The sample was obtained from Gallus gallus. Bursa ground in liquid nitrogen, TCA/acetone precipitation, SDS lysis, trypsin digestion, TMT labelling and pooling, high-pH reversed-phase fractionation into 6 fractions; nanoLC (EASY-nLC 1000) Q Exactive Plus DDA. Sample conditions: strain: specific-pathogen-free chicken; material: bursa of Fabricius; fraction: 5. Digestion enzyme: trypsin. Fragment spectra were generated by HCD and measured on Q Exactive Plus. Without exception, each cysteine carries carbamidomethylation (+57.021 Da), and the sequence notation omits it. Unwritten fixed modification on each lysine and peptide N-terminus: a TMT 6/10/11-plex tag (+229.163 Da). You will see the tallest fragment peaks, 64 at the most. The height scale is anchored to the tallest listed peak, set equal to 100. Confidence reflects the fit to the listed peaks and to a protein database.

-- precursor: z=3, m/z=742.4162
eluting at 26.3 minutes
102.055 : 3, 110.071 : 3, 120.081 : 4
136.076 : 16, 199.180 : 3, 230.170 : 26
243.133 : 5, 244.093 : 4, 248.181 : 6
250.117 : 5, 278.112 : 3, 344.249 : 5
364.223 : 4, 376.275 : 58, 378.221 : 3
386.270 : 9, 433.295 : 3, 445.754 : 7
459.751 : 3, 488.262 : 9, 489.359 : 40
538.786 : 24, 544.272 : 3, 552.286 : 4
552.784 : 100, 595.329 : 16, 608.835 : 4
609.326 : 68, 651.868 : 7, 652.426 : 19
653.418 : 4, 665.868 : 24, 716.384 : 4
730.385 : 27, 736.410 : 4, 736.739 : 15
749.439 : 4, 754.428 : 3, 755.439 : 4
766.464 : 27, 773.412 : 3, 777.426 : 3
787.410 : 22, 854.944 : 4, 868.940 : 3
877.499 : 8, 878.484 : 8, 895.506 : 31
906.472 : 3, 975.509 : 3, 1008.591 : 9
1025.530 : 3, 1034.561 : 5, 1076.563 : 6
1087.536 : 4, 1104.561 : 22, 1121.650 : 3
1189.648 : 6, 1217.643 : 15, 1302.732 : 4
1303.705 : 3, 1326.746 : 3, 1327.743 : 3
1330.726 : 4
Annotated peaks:
y1: 376.28
y2: 489.36
y3: 652.43
y4: 766.46
y5: 895.51
y6: 1008.59
b1: 386.27
b5: 755.44
b5^2: 378.22
b6^2: 459.75
b7^2: 488.26
b8: 1104.56
b8^2: 552.78
b9: 1217.64
b9^2: 609.33
b10: 1330.73
b10^2: 665.87
b11^2: 730.39
b12^2: 787.41
b13^2: 868.94
y4-17: 749.44
y5-18: 877.50
y5-17: 878.48
b8-17: 1087.54
b8-17^2: 544.27
a8: 1076.56
a9: 1189.65
a10: 1302.73
parent-18^3: 736.41
parent-17^3: 736.74
internal EL: 243.13
internal EN: 244.09
internal NY-28: 250.12
internal NY: 278.11
Imm-E: 102.06
Imm-Y: 136.08
intact tag: 230.17
Leading candidate: RPGSQYGELIENYIK (0.99)
Mods: only the fixed ones
Elemental formula: C95[13C]8H163N23[15N]2O29
Error: +0.5 ppm
Explained intensity: 82%
Bond coverage: 11 of 14
Measured neutral mass: 2224.227 Da